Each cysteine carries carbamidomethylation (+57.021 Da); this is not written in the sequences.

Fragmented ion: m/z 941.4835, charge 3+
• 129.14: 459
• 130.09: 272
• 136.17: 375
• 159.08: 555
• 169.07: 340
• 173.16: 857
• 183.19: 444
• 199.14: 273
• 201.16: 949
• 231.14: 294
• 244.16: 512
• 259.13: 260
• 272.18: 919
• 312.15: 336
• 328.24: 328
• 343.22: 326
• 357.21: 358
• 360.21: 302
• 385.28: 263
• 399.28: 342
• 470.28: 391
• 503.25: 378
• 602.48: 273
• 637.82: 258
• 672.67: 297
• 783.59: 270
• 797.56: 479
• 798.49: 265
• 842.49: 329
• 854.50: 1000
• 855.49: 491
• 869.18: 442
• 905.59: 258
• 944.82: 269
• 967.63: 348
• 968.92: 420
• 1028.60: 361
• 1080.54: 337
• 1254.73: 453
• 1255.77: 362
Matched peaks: 129.14 is y1-H2O, 159.08 is immonium W, 173.16 is a2, 201.16 is b2, 312.15 is b3-H2O, 503.25 is y4, 602.48 is y5, 905.59 is y15²⁺, 944.82 is y8
Candidate: VTEELDQVVKDHEDQIVGWVGWLK
Confidence: highly likely
Modifications: none
Explained intensity: 26%
Bonds covered: 5 of 23
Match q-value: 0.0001
Organism: Mycolicibacterium smegmatis
Neutral mass: 2821.429 Da
Order taken from the database: V1-T2, E3-V9, K10-I16, V17-W19, G21-K24

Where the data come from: Species sampled: Mycolicibacterium smegmatis. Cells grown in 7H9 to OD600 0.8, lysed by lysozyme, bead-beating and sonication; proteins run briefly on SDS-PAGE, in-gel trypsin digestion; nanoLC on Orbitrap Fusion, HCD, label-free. The enzyme used for digestion was trypsin. Instrument = Orbitrap Fusion. Expect fragment mass errors of up to 0.5 m/z.